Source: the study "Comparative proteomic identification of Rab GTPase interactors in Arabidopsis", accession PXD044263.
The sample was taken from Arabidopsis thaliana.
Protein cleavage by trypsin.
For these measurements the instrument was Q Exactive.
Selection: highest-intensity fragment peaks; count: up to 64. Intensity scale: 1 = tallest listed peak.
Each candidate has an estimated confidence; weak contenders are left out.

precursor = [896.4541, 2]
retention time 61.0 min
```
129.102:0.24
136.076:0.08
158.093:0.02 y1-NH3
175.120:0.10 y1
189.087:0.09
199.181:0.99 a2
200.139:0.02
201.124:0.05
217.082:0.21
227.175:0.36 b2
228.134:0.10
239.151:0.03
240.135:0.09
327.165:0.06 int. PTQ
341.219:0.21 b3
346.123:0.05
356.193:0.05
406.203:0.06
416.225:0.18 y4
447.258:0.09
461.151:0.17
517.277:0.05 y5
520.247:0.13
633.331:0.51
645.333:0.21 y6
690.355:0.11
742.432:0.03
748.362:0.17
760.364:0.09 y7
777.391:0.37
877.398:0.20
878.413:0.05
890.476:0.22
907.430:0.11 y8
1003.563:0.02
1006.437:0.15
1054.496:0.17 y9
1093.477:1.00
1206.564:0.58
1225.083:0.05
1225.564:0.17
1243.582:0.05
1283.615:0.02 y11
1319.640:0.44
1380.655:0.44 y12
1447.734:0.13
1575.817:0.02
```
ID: LINAPTQFFDQTPSGR [99%]
PTMs: none; Monoisotopic mass: 1790.8951 Da; Precursor error: -0.8 ppm; Intensity explained: 35%; Backbone bonds with an ion: 11 of 15; Order not fixed by the main ion series: T6-Q7, P13-G15